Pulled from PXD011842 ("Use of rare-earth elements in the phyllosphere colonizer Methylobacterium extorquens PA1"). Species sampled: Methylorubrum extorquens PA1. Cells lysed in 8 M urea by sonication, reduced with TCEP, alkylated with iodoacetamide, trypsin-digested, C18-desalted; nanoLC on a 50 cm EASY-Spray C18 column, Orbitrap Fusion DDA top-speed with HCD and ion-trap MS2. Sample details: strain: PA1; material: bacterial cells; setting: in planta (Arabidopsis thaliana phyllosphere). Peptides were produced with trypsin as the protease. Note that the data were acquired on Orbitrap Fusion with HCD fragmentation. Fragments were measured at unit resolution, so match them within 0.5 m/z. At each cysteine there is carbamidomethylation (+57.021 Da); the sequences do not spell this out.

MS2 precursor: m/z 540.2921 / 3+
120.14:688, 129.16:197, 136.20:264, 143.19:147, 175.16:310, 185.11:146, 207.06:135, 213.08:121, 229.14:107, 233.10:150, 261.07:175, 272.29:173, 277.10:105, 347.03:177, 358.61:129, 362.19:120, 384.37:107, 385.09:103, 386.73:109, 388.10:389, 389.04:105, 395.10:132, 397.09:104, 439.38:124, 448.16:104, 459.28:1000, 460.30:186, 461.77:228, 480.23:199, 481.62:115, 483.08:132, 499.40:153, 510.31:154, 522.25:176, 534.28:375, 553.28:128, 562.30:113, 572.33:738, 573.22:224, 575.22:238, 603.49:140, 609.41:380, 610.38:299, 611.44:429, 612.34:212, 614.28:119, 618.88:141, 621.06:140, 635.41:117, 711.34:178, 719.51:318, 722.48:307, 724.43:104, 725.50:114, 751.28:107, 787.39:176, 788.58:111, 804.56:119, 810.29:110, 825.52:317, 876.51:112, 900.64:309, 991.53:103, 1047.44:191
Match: YAKPDPDLFLAAAAR
Match confidence: 0.99
Other possibilities: n/a
Calculated mass: 1617.8515 Da | Share of listed intensity explained: 41% | Bond coverage: 7 of 14 | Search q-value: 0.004 | Precursor neutral mass: 1617.854 Da | Residues whose order the peaks leave open: Y1-D5, P6-D7
Identified fragments:
m/z 120.14: immonium F
m/z 175.16: y1
m/z 207.06: a2
m/z 229.14: y2-NH3
m/z 388.10: y4
m/z 389.04: y4 M+1
m/z 459.28: y5
m/z 534.28: precursor-H2O(3+)
m/z 572.33: y6
m/z 573.22: y6 M+1
m/z 575.22: b5
m/z 719.51: y7
m/z 787.39: b7
m/z 788.58: b7 M+1
m/z 900.64: b8
m/z 1047.44: b9